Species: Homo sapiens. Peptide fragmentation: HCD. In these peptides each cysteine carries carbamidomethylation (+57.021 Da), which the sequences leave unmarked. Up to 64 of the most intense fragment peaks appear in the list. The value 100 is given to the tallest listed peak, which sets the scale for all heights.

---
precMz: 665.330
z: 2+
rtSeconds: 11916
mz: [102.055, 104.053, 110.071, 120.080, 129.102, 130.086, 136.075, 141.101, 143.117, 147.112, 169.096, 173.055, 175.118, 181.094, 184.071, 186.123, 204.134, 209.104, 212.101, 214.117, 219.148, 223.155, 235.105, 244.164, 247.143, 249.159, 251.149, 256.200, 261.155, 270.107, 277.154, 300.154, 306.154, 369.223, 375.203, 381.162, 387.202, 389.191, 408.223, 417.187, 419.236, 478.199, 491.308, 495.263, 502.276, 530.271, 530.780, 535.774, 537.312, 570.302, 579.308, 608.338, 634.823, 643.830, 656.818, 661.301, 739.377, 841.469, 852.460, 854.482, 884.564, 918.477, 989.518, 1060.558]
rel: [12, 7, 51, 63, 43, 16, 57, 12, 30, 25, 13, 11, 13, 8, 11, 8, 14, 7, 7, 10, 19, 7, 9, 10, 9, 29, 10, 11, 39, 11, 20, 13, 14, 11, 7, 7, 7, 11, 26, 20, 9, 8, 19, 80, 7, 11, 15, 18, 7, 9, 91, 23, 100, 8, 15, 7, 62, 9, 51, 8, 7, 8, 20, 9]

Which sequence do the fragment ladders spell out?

The precursor at m/z 665.330, charge 2+, has a neutral mass of 1328.645 Da.

y ions read from the C-terminal end; the starting point is water plus a proton (19.018):
y1 147.112: +128.094 = K
y2 204.134: +57.022 = G
y3 261.155: +57.021 = G
y4 408.223: +147.068 = F
y6 608.338: +200.115 = a gap (could be L/I + S, or T + V, in either order)
y7 739.377: +131.039 = M
y8 852.460: +113.083 = L/I
y9 989.518: +137.058 = H
y10 1060.558: +71.040 = A
From the end of the y ladder to the whole peptide (MH+): 269.09 = a gap that this step does not resolve

b ladder from the N-terminus, baseline proton = 1.007:
b? 173.055: +172.048 = a gap (could be D + G, in either order)
b? 270.107: +97.052 = P
b? 478.199: +208.092 = a gap (could be A + H, in either order)

Partial sequence: [172.048 Da]PAHLM[200.115 Da]FGGK. Mass does not tell L from I, so L stands for either.

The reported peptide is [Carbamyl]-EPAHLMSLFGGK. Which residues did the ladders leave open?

[Carbamyl]-E accounts for the 172.048 gap (calc. 172.048).
SL accounts for the 200.115 gap (calc. 200.116).
Whole peptide: calculated 1328.655 Da, measured 1328.645.

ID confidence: 99%
Fragment matches:
y11++ 579.308
y9++ 495.263
Imm-F 120.080
y7+ 739.377
Imm-H 110.071
y8+ 852.460
y1-H2O+ 129.102
y3+ 261.155
y4+ 408.223
y1+ 147.112
y6+ 608.338
y9+ 989.518
y1-NH3+ 130.086
y10++ 530.780
parent-NH3++ 656.818
y2+ 204.134
int(PAH) 306.154
int(PA) 169.096
int(PA-CO) 141.101
Imm-E 102.055
b2+ 270.107
b1+ 173.055
int(HL) 251.149
y10+ 1060.558
int(PAHL) 419.236
y11-H2O++ 570.302
y2-H2O+ 186.123
b4+ 478.199
int(AH) 209.104
int(LFGG) 375.203
int(HL-CO) 223.155
Imm-M 104.053